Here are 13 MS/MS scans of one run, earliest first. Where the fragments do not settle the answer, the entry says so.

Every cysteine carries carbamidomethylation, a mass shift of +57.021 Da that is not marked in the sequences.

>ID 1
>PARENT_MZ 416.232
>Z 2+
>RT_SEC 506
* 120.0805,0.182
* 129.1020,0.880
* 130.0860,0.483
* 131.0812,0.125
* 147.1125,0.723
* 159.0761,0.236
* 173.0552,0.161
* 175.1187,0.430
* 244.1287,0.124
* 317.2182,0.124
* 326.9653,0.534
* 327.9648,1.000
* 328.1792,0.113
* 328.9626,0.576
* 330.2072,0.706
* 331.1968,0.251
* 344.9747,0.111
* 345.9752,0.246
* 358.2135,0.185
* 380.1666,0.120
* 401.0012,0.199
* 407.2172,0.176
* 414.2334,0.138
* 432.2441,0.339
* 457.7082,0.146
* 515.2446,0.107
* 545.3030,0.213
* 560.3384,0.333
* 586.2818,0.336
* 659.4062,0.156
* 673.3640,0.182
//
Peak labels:
129.10 y1-H2O+
147.11 y1+
330.21 y6++
130.09 y1-NH3+
432.24 y4+
586.28 b6+
560.34 y5+
173.06 b2+
659.41 y6+
414.23 y4-H2O+
317.22 y3+
244.13 a3+
515.24 b5+
Candidate: GDVKDAVK
Certainty: fairly confident, 95%
Calculated mass: 830.4498 Da | Cleavages seen: 6 of 7

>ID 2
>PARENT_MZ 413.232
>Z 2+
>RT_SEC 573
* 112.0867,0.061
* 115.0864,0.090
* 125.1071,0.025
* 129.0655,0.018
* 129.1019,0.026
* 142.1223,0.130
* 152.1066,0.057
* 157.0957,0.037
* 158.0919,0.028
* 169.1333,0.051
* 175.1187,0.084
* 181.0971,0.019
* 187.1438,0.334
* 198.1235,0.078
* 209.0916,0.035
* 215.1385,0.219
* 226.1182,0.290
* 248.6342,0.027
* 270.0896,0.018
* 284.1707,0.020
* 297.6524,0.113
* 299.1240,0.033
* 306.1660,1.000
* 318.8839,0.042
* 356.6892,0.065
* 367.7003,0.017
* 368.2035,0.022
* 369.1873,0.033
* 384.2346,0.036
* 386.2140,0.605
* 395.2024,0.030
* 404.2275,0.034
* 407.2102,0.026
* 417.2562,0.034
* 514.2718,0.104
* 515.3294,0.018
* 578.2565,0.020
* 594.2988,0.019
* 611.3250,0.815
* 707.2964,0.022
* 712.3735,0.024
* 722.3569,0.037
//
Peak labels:
306.17 y5++
611.33 y5+
386.21 y3+
187.14 a2+
226.12 internal PQ
215.14 b2+
297.65 y5-NH3++
514.27 y4+
175.12 y1+
198.12 internal PQ-CO
356.69 y6++
112.09 immonium R-NH3
404.23 parent-H2O++
369.19 y3-NH3+
158.09 y1-NH3+
712.37 y6+
368.20 y3-H2O+
594.30 y5-NH3+
Candidate: LTPQPNR
Certainty: fairly confident, 85%
Also possible: another sequence or form - doubtful, 15%
Calculated mass: 824.4505 Da | Cleavages seen: 5 of 6

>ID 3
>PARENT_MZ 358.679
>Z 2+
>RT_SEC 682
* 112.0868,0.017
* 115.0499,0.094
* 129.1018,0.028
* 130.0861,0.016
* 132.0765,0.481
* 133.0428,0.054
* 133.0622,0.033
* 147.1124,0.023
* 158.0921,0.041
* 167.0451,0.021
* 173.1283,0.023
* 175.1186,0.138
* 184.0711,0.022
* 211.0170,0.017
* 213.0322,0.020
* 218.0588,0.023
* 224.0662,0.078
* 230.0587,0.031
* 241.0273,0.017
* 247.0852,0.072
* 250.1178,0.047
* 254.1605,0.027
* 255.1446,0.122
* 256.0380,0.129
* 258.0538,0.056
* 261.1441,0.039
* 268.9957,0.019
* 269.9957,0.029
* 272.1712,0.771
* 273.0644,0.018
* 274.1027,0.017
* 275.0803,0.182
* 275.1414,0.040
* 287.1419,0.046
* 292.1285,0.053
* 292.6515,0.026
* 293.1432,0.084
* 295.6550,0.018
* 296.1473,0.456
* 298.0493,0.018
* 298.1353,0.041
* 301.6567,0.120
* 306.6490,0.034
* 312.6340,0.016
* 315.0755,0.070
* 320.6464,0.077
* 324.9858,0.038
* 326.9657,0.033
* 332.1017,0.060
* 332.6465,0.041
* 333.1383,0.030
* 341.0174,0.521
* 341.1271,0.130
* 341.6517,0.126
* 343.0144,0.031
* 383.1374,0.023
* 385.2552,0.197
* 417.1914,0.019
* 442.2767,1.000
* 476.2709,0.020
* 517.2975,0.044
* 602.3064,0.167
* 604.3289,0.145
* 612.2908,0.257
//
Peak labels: no ion series assigned
Candidate: unknown

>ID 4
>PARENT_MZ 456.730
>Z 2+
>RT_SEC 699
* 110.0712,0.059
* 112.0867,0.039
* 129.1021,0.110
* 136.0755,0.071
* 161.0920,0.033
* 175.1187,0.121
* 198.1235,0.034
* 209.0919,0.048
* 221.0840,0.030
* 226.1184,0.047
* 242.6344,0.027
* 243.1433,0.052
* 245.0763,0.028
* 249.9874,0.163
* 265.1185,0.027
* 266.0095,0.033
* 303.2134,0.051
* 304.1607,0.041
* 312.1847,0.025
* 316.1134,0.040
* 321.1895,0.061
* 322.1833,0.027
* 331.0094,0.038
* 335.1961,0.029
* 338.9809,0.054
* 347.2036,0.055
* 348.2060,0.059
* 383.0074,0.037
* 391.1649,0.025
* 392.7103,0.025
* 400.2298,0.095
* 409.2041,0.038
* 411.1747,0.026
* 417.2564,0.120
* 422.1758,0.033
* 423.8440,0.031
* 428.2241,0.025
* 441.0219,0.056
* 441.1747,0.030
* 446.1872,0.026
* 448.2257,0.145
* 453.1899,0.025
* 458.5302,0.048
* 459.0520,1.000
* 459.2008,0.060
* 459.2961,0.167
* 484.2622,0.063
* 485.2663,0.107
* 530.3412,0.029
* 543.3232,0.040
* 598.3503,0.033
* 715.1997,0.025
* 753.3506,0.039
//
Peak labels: no ion series assigned
Candidate: no peptide assigned

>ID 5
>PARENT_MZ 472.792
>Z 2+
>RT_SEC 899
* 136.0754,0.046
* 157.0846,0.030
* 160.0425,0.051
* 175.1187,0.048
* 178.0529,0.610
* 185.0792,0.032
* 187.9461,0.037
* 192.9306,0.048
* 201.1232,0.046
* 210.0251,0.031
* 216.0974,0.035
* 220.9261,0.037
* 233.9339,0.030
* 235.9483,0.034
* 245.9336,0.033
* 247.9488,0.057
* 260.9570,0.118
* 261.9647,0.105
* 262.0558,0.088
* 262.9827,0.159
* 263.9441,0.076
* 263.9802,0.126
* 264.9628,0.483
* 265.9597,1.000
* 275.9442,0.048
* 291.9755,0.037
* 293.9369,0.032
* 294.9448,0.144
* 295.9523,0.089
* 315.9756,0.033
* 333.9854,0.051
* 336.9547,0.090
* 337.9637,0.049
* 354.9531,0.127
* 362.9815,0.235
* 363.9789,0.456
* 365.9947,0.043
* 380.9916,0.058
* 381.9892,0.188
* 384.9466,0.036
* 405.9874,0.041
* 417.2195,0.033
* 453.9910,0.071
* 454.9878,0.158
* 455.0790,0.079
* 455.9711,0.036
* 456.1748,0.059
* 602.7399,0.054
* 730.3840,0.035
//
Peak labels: no ion series assigned
Candidate: no peptide assigned

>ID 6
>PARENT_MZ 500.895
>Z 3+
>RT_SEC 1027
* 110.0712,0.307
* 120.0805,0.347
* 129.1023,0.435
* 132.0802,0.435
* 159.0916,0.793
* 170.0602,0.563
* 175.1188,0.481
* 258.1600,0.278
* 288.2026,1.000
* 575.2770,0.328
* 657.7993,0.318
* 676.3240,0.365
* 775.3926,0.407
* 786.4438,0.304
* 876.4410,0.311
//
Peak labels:
288.20 y2+
159.09 immonium W
175.12 y1+
775.39 y7+
676.32 y6+
575.28 y5+
657.80 y12++
876.44 y8+
110.07 immonium H
Candidate: WEDGHTVTGDDLR
Certainty: confident, 99%
Calculated mass: 1499.6641 Da | Cleavages seen: 7 of 12

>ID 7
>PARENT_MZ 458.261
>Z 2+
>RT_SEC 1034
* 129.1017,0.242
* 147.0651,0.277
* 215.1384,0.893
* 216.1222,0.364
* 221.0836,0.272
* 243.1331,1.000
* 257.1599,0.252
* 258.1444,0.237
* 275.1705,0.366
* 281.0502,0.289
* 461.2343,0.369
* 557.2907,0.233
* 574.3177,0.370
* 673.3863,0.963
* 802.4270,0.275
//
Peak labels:
243.13 b2+
673.39 y6+
215.14 a2+
574.32 y5+
461.23 y4+
275.17 y2+
802.43 y7+
257.16 y2-H2O+
129.10 y1-H2O+
258.14 y2-NH3+
557.29 y5-NH3+
Candidate: LEVLADQK
Certainty: fairly confident, 95%
Calculated mass: 914.5073 Da | Cleavages seen: 5 of 7

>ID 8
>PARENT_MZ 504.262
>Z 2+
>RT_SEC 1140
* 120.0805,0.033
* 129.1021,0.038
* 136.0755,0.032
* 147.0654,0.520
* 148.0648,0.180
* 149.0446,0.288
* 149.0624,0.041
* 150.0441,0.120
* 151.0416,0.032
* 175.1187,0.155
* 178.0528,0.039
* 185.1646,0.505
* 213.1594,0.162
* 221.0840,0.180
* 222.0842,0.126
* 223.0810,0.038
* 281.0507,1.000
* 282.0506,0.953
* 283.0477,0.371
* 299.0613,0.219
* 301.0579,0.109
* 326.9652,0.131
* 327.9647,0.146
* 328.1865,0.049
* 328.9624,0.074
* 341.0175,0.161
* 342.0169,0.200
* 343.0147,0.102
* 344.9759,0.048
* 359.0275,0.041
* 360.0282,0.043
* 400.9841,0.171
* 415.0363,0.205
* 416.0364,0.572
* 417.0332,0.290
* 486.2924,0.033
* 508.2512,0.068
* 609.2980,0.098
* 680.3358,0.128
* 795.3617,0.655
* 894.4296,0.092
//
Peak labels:
795.36 y7+
185.16 a2+
213.16 b2+
175.12 y1+
680.34 y6+
609.30 y5+
894.43 y8+
508.25 y4+
328.19 b3+
120.08 immonium F
Candidate: LVDATFADR
Certainty: fairly confident, 95%
Calculated mass: 1006.5084 Da | Cleavages seen: 6 of 8

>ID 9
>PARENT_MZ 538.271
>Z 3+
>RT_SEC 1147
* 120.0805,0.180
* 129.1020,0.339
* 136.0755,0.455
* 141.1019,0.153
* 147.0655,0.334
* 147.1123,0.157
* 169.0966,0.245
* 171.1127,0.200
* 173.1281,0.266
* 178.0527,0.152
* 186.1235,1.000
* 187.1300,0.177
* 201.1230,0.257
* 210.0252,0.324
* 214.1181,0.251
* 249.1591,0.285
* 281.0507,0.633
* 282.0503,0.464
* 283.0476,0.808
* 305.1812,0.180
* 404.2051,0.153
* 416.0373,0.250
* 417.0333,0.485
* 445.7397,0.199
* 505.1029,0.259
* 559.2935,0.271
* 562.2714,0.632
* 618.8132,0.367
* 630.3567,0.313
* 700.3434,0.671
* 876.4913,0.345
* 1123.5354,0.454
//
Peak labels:
186.12 a2+
700.34 y12++
562.27 y10++
136.08 immonium Y
1123.54 y10+
618.81 y11++
129.10 y1-H2O+
214.12 b2+
305.18 y3+
147.11 y1+
Candidate: NVYLGEYTRPDGTK
Certainty: fairly confident, 90%
Calculated mass: 1611.7893 Da | Cleavages seen: 5 of 13

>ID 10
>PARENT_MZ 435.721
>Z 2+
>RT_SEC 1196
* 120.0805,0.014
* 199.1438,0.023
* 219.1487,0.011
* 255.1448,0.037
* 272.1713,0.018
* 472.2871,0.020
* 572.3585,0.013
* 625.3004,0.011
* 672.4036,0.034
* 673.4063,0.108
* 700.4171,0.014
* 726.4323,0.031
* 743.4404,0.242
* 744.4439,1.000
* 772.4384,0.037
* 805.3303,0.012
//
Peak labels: no ion series assigned
Candidate: not identified

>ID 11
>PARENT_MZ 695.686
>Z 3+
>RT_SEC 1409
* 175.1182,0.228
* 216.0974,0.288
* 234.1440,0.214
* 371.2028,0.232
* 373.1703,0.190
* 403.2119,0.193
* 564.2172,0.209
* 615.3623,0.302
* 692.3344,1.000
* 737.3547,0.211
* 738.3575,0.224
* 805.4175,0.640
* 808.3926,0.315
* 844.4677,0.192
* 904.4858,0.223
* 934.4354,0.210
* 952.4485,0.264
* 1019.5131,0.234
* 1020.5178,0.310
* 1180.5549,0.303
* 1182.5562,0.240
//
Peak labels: no ion series assigned
Candidate: unidentified
Some peaks fit a peptide that may have been co-isolated: NTAEHLAASGIDVIGTYHSK, charge 3, m/z 695.35; its peaks: b2+ 216.10, y2+ 234.14, y3+ 371.20, y6+ 692.33, b7+ 737.35, y7+ 805.42, b8+ 808.39, y8+ 904.49, b10+ 952.45, y9+ 1019.51, b12+ 1180.55

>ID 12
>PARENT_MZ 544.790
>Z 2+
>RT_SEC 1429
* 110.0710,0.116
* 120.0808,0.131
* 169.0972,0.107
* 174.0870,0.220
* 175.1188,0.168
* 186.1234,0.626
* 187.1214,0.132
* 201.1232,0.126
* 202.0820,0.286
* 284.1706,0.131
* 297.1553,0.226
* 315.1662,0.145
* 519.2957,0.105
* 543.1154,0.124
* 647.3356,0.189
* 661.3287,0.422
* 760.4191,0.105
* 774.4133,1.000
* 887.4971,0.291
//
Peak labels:
774.41 y6+
661.33 y5+
887.50 y7+
202.08 b2+
297.16 b3-H2O+
174.09 a2+
175.12 y1+
315.17 b3+
Candidate: SNLIPYEPR
Certainty: fairly confident, 85%
Also possible: another sequence or form - doubtful, 15%
Calculated mass: 1087.5662 Da | Cleavages seen: 4 of 8

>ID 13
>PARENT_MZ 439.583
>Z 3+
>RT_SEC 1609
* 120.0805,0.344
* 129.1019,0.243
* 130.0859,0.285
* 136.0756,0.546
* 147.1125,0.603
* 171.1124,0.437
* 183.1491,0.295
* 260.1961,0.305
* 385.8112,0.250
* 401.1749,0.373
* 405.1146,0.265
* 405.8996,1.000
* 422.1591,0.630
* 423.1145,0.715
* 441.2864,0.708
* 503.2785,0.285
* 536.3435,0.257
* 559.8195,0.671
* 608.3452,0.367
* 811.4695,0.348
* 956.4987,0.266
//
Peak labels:
405.90 y10+++
559.82 y9++
147.11 y1+
136.08 immonium Y
171.11 a2+
608.35 y10++
811.47 y6+
120.08 immonium F
260.20 y2+
130.09 y1-NH3+
503.28 y8++
536.34 y4+
129.10 y1-H2O+
Candidate: TPLGHFQLYLK
Certainty: confident, 99%
Calculated mass: 1315.7289 Da | Cleavages seen: 7 of 10

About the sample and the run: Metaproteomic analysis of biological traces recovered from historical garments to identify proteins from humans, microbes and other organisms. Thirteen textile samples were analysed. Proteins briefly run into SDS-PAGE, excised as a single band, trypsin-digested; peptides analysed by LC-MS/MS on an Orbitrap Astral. Recorded for this sample: material: biological traces on historical clothing; extract: SDS-PAGE single band, trypsin digest. Digestion: trypsin. Analysis was carried out on Orbitrap Astral.